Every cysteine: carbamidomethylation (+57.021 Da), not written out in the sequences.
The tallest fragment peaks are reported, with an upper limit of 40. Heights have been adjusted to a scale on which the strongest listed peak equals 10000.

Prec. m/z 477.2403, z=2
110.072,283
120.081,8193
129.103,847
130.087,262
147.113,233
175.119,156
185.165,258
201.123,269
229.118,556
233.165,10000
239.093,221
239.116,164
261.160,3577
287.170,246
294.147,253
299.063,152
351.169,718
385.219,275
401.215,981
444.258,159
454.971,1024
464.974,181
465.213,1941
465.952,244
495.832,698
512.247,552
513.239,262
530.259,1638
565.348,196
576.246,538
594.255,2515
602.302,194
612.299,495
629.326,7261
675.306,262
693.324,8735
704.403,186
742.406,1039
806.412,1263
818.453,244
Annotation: a2 233.165, y6 693.324, imm(F) 120.081, y6-CH4SO 629.326, b2 261.160, y5 594.255, y4 465.213, y5-CH4SO 530.259, y7 806.412, y7-CH4SO 742.406, y4-CH4SO 401.215, y1-H2O 129.103, y3 351.169, internal VE 229.118, y5-H2O 576.246, internal VE-CO 201.123, y1-NH3 130.087, y2 294.147, y3-CH4SO 287.170, y1 147.113
Matches: {"FLVENGM(+15.99)K": "firm"}
Modified residues: oxidation on M7
Chemical formula: C42H68N10O13S
Precursor mass error: -2.9 ppm
Cleavages seen: 7 of 7
Protein match: Long-chain specific acyl-CoA dehydrogenase, mitochondrial (ACADL, P28330)
Location: 233-240
Taxon: Homo sapiens
Precursor neutral mass: 952.466 Da

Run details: Biological source: Homo sapiens. Fragmentation mode: HCD.